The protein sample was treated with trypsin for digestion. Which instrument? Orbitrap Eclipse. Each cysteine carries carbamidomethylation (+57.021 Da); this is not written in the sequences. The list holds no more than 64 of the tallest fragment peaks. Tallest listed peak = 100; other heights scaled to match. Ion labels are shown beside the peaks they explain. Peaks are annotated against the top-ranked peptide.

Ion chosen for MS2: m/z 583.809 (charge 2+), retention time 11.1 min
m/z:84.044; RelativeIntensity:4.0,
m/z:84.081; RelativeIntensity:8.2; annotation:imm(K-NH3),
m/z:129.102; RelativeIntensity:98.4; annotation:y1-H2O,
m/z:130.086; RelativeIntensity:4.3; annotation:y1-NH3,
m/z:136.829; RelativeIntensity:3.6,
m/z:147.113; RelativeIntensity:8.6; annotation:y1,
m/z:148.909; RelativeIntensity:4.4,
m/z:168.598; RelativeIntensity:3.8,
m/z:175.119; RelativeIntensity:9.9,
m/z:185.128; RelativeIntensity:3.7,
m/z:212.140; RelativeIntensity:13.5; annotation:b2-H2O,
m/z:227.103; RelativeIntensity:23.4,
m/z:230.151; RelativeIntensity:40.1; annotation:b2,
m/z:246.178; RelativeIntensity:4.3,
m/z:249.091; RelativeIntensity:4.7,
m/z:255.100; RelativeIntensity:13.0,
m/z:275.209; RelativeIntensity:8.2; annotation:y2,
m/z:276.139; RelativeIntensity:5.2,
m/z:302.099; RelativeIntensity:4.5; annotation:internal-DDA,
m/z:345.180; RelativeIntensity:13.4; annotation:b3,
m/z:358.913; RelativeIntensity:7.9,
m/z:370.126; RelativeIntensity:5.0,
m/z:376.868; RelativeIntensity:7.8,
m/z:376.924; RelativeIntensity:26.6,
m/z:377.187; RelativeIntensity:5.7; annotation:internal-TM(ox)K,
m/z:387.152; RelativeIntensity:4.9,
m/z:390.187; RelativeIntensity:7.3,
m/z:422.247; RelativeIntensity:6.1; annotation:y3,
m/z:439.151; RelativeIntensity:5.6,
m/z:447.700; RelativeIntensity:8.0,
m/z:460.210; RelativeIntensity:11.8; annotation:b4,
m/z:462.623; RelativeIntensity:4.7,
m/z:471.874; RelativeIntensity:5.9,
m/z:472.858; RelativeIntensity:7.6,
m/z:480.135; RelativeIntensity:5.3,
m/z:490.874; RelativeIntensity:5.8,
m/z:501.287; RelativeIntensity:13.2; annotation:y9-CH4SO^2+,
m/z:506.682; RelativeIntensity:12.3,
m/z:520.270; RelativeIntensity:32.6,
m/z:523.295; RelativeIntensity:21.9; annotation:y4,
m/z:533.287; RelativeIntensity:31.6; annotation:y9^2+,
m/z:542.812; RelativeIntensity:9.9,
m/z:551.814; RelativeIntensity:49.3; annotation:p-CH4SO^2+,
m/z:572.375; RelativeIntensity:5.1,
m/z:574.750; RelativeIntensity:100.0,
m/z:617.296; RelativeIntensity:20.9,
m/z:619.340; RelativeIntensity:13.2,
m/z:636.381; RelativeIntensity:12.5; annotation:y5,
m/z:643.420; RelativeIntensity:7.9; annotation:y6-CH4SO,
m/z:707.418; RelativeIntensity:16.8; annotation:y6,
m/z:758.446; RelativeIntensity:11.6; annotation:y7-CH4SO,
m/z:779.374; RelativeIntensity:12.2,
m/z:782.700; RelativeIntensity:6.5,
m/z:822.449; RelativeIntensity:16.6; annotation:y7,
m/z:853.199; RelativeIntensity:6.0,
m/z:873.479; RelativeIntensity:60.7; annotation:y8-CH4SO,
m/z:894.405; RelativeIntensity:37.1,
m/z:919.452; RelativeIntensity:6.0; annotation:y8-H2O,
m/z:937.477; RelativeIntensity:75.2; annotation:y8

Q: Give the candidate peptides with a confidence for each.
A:
  TKDDAITM(ox)KK, probability 0.99

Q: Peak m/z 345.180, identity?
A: What appears at m/z 345.180 is b3, namely the first 3 residues (TKD), charge 1+.

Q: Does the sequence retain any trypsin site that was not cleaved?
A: After K2 and K9; 2 in total.

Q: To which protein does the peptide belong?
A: Uncharacterized protein (KIW84_012798, A0A9D5BIE5, Pisum sativum), residues 62 to 71.